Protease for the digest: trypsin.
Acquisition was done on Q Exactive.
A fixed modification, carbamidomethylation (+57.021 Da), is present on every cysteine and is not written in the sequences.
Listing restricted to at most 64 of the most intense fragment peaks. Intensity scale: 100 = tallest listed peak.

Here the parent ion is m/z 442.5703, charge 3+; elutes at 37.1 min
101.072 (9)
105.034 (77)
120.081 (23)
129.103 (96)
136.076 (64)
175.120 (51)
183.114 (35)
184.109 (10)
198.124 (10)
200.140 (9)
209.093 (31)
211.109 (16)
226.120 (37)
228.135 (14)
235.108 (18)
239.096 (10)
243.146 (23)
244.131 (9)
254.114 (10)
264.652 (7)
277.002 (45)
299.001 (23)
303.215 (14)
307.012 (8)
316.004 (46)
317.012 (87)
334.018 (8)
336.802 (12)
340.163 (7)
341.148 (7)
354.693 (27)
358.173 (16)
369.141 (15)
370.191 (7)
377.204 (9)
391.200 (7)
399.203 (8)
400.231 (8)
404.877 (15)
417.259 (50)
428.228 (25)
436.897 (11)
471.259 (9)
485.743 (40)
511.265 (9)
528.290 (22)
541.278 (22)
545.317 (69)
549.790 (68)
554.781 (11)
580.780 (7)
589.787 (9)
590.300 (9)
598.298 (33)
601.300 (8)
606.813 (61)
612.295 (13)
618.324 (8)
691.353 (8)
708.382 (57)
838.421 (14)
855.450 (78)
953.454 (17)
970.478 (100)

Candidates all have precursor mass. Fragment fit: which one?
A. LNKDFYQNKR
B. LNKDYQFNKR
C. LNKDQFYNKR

(A)

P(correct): 0.99
Fragment matches:
* 101.072 = imm(Q)
* 120.081 = imm(F)
* 136.076 = imm(Y)
* 175.120 = y1
* 200.140 = a2
* 211.109 = b2-NH3
* 228.135 = b2
* 243.146 = internal NK
* 244.131 = internal KD
* 264.652 = y4-NH3 2+
* 303.215 = y2
* 354.693 = y5 2+
* 358.173 = internal NKD
* 391.200 = b6 2+
* 400.231 = y3-NH3
* 404.877 = y9 3+
* 417.259 = y3
* 428.228 = y6 2+
* 436.897 = prec-NH3 3+
* 471.259 = b4
* 485.743 = y7 2+
* 528.290 = y4-NH3
* 541.278 = y8-NH3 2+
* 545.317 = y4
* 549.790 = y8 2+
* 598.298 = y9-NH3 2+
* 601.300 = b5-NH3
* 606.813 = y9 2+
* 618.324 = b5
* 691.353 = y5-NH3
* 708.382 = y5
* 838.421 = y6-NH3
* 855.450 = y6
* 953.454 = y7-NH3
* 970.478 = y7